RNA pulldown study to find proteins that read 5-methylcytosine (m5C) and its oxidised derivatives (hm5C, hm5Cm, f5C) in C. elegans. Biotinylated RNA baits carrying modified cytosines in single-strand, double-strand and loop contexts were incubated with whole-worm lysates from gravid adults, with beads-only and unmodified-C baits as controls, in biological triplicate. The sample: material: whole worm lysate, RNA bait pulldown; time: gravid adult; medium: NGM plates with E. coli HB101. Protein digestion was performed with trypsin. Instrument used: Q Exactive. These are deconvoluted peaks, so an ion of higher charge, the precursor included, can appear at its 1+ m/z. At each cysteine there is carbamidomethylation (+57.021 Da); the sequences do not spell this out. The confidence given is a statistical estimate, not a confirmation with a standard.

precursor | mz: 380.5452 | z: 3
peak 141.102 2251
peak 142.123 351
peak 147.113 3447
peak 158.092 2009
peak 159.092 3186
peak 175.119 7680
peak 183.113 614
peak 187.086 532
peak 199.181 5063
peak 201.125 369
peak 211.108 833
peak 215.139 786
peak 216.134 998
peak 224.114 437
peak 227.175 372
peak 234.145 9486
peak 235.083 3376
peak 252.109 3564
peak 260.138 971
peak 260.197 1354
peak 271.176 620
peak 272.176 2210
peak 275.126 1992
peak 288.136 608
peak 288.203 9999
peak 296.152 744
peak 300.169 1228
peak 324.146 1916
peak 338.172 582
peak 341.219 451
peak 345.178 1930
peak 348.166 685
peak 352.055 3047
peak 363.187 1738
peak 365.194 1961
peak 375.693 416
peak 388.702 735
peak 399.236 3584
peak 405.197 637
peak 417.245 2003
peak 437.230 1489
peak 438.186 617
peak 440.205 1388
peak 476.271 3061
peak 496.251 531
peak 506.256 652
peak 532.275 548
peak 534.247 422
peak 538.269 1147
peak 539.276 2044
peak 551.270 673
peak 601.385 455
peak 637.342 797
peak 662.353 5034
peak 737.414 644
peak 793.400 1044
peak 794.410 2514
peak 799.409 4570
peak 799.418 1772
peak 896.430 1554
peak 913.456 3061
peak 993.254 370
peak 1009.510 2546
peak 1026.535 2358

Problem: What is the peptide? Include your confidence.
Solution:
#1 LLNHWLESK - 99%

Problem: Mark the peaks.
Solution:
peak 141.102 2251 unknown
peak 142.123 351 unknown
peak 147.113 3447 y1+
peak 158.092 2009 unknown
peak 159.092 3186 imm W
peak 175.119 7680 unknown
peak 183.113 614 unknown
peak 187.086 532 unknown
peak 199.181 5063 a2+
peak 201.125 369 unknown
peak 211.108 833 unknown
peak 215.139 786 unknown
peak 216.134 998 y2-H2O+
peak 224.114 437 unknown
peak 227.175 372 b2+
peak 234.145 9486 y2+
peak 235.083 3376 unknown
peak 252.109 3564 unknown
peak 260.138 971 unknown
peak 260.197 1354 unknown
peak 271.176 620 unknown
peak 272.176 2210 unknown
peak 275.126 1992 unknown
peak 288.136 608 unknown
peak 288.203 9999 unknown
peak 296.152 744 unknown
peak 300.169 1228 unknown
peak 324.146 1916 unknown
peak 338.172 582 unknown
peak 341.219 451 b3+
peak 345.178 1930 y3-H2O+
peak 348.166 685 unknown
peak 352.055 3047 unknown
peak 363.187 1738 y3+
peak 365.194 1961 int(LNH)
peak 375.693 416 unknown
peak 388.702 735 unknown
peak 399.236 3584 unknown
peak 405.197 637 unknown
peak 417.245 2003 unknown
peak 437.230 1489 int(HWL)
peak 438.186 617 int(NHW)
peak 440.205 1388 unknown
peak 476.271 3061 y4+
peak 496.251 531 unknown
peak 506.256 652 unknown
peak 532.275 548 unknown
peak 534.247 422 unknown
peak 538.269 1147 unknown
peak 539.276 2044 unknown
peak 551.270 673 int(LNHW)
peak 601.385 455 unknown
peak 637.342 797 unknown
peak 662.353 5034 y5+
peak 737.414 644 unknown
peak 793.400 1044 unknown
peak 794.410 2514 unknown
peak 799.409 4570 y6+
peak 799.418 1772 unknown
peak 896.430 1554 y7-NH3+
peak 913.456 3061 y7+
peak 993.254 370 unknown
peak 1009.510 2546 y8-NH3+
peak 1026.535 2358 y8+

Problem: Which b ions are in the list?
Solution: b2 and b3.

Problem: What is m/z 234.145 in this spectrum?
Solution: m/z: 234.145 | Ion: y2+ | Description: the last 2 residues (SK), charge 1+

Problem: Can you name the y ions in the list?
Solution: y1, y2, y3, y4, y5, y6, y7 and y8.